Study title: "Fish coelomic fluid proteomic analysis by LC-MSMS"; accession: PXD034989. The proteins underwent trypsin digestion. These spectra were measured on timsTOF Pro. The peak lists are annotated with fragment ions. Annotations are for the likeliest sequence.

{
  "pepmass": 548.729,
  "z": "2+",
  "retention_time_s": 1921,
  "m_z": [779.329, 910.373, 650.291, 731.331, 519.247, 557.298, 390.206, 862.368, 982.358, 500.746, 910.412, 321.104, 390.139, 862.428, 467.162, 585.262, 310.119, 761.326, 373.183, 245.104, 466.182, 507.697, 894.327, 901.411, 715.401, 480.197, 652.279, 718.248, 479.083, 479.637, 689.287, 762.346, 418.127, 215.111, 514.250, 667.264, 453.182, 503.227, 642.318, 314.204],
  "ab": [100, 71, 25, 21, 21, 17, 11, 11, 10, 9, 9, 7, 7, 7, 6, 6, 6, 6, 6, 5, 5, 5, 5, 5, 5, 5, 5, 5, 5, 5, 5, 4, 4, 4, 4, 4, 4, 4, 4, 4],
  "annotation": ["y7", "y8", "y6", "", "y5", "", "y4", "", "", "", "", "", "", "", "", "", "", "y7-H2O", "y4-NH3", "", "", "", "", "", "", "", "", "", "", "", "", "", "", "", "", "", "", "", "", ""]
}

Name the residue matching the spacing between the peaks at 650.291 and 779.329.
A difference of 129.038 is observed; it matches glutamate (E), residue mass 129.043.

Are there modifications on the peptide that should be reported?
The answer is no.

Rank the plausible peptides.
WMEMEAGSR
P(correct): 99%

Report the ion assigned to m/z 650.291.
Ion y6 is the peak at m/z 650.291: the last 6 residues (MEAGSR), charge 1+.

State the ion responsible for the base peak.
The peak at m/z 779.329 belongs to y7, i.e. the last 7 residues (EMEAGSR), charge 1+.